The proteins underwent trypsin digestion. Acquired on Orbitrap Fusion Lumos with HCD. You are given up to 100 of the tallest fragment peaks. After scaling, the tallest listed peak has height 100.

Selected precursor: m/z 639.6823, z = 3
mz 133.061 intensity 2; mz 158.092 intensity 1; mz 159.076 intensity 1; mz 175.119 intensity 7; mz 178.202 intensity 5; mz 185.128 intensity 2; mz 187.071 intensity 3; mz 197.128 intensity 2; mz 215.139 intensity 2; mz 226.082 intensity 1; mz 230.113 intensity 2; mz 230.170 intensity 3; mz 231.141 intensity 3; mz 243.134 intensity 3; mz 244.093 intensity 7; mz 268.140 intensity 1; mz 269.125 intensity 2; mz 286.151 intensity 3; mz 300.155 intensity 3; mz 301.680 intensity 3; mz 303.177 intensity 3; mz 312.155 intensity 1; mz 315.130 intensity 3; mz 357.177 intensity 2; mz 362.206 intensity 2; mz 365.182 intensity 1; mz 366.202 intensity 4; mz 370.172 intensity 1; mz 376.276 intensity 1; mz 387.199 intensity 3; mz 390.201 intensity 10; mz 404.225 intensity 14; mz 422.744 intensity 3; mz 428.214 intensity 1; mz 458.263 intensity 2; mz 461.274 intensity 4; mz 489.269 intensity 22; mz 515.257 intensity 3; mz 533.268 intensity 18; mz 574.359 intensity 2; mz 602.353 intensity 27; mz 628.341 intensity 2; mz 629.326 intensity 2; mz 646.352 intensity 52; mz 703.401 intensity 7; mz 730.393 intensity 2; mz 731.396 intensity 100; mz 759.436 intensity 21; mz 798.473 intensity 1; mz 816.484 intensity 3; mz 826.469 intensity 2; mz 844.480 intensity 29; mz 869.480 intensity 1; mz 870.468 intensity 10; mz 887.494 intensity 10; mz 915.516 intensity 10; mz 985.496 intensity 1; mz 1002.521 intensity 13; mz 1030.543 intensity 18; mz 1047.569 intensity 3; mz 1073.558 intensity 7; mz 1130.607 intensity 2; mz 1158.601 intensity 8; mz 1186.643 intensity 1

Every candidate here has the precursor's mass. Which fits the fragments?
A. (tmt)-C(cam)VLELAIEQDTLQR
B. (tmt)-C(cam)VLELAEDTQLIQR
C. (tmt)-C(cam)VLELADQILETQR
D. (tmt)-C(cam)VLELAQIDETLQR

C, peptide (tmt)-C(cam)VLELADQILETQR. How many b and y ions match? 11 for A, 11 for B, 18 for C and 12 for D.

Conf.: high
Annotated peaks:
- y1, 175.119
- y2, 303.177
- y3, 404.225
- y4, 533.268
- y5, 646.352
- y6, 759.436
- y7, 887.494
- y8, 1002.521
- y9, 1073.558
- y10, 1186.643
- b1, 390.201
- b2, 489.269
- b3, 602.353
- b4, 731.396
- b5, 844.480
- b6, 915.516
- b7, 1030.543
- b8, 1158.601
- y1-17, 158.092
- y2-17, 286.151
- y3-17, 387.199
- y4-18, 515.257
- y5-18, 628.341
- y5-17, 629.326
- y7-18, 869.480
- y7-17, 870.468
- y8-17, 985.496
- b5-18, 826.469
- a1, 362.206
- a2, 461.274
- a3, 574.359
- a4, 703.401
- a5, 816.484
- a8, 1130.607
- internal AD-28, 159.076
- internal LA, 185.128
- internal AD, 187.071
- internal LE-28, 215.139
- internal TQ, 230.113
- internal LE, 243.134
- internal DQ, 244.093
- internal LAD, 300.155
- internal ADQ, 315.130
- internal DQI, 357.177
- internal LADQ, 428.214
- cleaved tag, 230.170